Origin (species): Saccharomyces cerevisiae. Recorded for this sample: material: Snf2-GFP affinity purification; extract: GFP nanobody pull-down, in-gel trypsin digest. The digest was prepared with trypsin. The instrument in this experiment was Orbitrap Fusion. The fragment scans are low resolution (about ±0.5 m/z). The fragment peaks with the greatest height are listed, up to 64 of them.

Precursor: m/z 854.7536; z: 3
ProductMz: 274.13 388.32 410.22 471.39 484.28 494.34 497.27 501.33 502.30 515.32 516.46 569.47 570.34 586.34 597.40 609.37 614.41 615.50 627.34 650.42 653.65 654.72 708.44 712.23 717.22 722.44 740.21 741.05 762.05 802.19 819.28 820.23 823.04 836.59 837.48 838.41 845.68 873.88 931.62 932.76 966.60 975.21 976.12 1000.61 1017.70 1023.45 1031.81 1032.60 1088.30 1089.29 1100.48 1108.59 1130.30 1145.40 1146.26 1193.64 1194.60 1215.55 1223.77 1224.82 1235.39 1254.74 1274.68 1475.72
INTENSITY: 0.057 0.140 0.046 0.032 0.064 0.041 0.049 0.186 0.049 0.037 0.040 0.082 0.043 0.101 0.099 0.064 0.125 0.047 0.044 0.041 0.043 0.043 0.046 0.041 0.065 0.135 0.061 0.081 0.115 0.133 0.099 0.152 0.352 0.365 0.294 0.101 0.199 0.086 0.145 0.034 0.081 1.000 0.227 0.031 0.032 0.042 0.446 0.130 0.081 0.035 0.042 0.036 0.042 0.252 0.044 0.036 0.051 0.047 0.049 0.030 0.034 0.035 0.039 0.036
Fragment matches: y7 at 931.62 | y12++ at 717.22 | y15++ +SNI at 873.88 | y17++ +SD at 975.21 | y18++ +I at 1031.81 | y19++ +L at 1088.30 | y20++ +N at 1145.40 | b2 +C[+57.0215]L at 274.13 | b3 +N at 388.32 | b4 +L at 501.33 | b5 +I at 614.41 | b9 at 1017.70 | b21++ at 1194.60 | b4-NH3 at 484.28 | b5-NH3 at 597.40 | b9-NH3 at 1000.61 | y4-NH3 or a5 at 586.34 | b4 13C at 502.30 | b5 13C at 615.50 | y7 13C at 932.76
Ranking:
1. C[+57.0215]LNLISDSNINNSSVAEKEE[+57.0215]IR 10%
2. C[+57.0215]LNLISDSNINNSSVAEKE[+57.0215]EIR 10%
3. C[+57.0215]LNLISDSNINNSSVAE[+57.0215]KEEIR 10%
The site of the modification is ambiguous.
Measured neutral mass: 2561.239 Da